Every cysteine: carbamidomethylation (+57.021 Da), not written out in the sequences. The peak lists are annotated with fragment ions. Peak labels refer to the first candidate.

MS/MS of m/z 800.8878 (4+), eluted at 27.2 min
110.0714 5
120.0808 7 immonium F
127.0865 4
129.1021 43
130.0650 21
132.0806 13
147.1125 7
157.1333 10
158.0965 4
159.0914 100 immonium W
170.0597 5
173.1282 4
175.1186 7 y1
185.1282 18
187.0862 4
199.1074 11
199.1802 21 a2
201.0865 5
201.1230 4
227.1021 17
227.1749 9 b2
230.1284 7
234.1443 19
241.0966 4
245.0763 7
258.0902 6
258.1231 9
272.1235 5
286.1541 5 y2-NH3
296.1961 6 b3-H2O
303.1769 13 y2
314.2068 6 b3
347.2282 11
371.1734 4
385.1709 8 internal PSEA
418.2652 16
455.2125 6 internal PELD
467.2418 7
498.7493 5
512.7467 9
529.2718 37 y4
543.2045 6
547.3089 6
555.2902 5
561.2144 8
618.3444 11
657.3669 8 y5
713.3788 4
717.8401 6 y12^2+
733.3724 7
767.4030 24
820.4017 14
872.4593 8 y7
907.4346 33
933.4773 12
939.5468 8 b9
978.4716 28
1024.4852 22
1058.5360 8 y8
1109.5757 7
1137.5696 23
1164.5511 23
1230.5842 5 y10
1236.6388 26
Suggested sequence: LLSLKPSEAPELDEDEGFGDWSQKPEQR (prob. 0.90)
Mods: none; Calculated monoisotopic mass: 3199.5310 Da; Mass error: -2.8 ppm; Explained intensity: 33%; Bonds covered: 11 of 27; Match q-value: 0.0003; Protein's organism: Equus caballus; Neutral mass: 3199.522 Da; Order not fixed by the main ion series: L4-A9, P10-E16, G17-F18, G19-D20, S22-Q23, P25-E26
Probable second peptide in the scan: LAVTTHGSPCLVWASSDAEALSK/3 at m/z 800.73, with 147.1125 (y1); 185.1282 (b2); 234.1443 (y2); 347.2282 (y3); 418.2652 (y4); 547.3089 (y5); 618.3444 (y6); 733.3724 (y7); 767.4030 (b8); 820.4017 (y8); 907.4346 (y9); 978.4716 (y10); 1024.4852 (b10); 1137.5696 (b11); 1164.5511 (y11); 1236.6388 (b12)

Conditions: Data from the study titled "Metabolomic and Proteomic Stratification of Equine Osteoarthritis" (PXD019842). Biological source: Equus caballus. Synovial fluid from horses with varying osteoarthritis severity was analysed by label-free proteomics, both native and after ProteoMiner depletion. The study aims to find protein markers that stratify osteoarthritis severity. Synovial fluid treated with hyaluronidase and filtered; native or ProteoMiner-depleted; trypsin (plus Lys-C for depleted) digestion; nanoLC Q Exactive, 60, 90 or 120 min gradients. Conditions of this sample: material: synovial fluid; extract: ProteoMiner depleted. Protein cleavage by trypsin. Instrument = Q Exactive.